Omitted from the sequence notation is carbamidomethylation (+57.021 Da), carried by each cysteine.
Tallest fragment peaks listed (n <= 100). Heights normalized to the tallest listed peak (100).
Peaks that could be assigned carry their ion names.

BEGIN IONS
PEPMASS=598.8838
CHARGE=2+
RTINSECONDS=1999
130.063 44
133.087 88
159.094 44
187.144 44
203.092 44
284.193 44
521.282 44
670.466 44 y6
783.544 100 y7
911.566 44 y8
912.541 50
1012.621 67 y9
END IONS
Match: AITQLILSIPK - 90%
Formula: C56H101N13O15 | Monoisotopic mass: 1195.7540 Da | Matched intensity: 39% | Backbone bonds with an ion: 4 of 10 | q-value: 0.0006 | From protein: Mov34/MPN/PAD-1 family protein (X801_05493, A0A1S8WVT0) | Position in protein: 226-236 | Protein's organism: Opisthorchis viverrini | Observed mass: 1195.753 Da | Order not fixed by the main ion series: A1-I2, I6-K11

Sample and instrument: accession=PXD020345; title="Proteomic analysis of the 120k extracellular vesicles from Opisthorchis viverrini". The sample was obtained from Opisthorchis viverrini. Recorded for this sample: material: 120k extracellular vesicles from adult worm excretory/secretory products; medium: RPMI 1640 with 1% glucose; extract: intravesicular cargo proteins (sonication release); fraction: gel slice 4. enzyme=trypsin. Data acquired on TripleTOF 6600.